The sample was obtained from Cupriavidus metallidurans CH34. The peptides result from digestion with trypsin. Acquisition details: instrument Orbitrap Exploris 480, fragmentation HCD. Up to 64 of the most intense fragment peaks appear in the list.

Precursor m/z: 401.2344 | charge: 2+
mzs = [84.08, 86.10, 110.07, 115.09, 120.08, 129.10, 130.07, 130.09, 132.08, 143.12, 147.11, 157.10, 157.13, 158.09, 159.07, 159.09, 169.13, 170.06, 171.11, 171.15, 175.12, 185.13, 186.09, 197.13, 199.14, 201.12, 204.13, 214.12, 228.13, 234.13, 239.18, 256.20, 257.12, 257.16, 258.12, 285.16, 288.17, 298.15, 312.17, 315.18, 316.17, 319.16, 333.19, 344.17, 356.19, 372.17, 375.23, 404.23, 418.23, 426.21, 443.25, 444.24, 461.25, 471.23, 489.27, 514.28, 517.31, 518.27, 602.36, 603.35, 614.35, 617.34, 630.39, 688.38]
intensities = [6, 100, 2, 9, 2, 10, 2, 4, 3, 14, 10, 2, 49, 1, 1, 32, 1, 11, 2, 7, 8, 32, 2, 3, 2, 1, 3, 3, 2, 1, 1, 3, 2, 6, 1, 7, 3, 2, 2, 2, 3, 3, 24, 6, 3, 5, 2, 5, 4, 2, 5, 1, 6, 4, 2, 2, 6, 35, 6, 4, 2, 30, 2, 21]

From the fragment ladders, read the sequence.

Precursor m/z 401.2344 at 2+ works out to 800.454 Da neutral mass.

In the y series, reading runs from the C-terminus and begins at water plus a proton (19.018):
y1 147.11: +128.09 = K
y2 333.19: +186.08 = W
y3 404.23: +71.04 = A
y4 461.25: +57.02 = G
y5 518.27: +57.02 = G
y6 617.34: +99.07 = V
y7 688.38: +71.04 = A
Gap between the last y ion and the whole peptide (MH+): 113.08 = L/I

Peptide match LAVGGAWK; calc. mass 800.454 Da. Telling L from I takes more than these masses.

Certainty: 99%
Annotation:
147.11 y1
333.19 y2
404.23 y3
461.25 y4
518.27 y5
617.34 y6
688.38 y7
185.13 b2
129.10 y1-H2O
130.09 y1-NH3
315.18 y2-H2O
316.17 y2-NH3
157.13 a2
256.20 a3
143.12 int AV-CO
157.10 int VG
171.11 int AV
186.09 int GGA
214.12 int VGG
228.13 int AVG
258.12 int AW
285.16 int AVGG
372.17 int GGAW
84.08 immonium K-NH3
86.10 immonium L/I
159.09 immonium W